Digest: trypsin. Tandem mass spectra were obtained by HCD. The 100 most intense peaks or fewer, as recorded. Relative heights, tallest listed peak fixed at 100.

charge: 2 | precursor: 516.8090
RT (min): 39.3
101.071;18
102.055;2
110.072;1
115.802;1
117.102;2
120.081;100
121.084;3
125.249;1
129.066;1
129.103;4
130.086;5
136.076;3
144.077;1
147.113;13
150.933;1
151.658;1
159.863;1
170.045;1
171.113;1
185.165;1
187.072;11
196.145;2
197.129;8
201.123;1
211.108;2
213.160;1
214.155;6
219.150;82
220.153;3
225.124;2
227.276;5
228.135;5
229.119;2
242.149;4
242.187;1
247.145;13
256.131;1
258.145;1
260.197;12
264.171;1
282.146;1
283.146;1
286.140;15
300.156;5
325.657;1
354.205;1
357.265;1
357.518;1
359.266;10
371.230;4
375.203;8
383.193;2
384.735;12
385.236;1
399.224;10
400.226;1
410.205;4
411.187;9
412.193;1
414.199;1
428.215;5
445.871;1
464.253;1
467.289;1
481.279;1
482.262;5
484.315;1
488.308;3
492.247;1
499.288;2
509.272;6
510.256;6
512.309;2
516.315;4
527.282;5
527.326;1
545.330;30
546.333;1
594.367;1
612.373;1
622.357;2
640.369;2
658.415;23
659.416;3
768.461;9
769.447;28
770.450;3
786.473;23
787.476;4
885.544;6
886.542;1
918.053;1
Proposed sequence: FVQIGEVIK - 0.99
Mods: none; Monoisotopic mass: 1031.6015 Da; Precursor error: +1.9 ppm; Backbone bonds with an ion: 8 of 8; Observed mass: 1031.603 Da; Specificity: one end was not made by the enzyme
What each peak is: y(1) 147.113, y(2) 260.197, y(3) 359.266, y(4) 488.308, y(5) 545.330, y(6) 658.415, y(7) 786.473, y(8) 885.544, b(2) 247.145, b(3) 375.203, y(1)-18 129.103, y(1)-17 130.086, y(2)-18 242.187, y(7)-18 768.461, y(7)-17 769.447, y(7)-18^2 384.735, a(2) 219.150, int. IG 171.113, int. VI-28 185.165, int. GE 187.072, int. EV-28 201.123, int. EV-18 211.108, int. VI 213.160, int. QI-28 214.155, int. VQ 228.135, int. EV 229.119, int. QI 242.149, int. IGE-18 282.146, int. GEV 286.140, int. IGE 300.156, int. IGEV 399.224, int. QIGE 428.215, imm(Q) 101.071, imm(E) 102.055, imm(F) 120.081, imm(F) isotope 121.084, a(2) isotope 220.153, y(7)-18^2 isotope 385.236, int. IGEV isotope 400.226, y(5) isotope 546.333, y(6) isotope 659.416, y(7)-17 isotope 770.450, y(7) isotope 787.476, y(8) isotope 886.542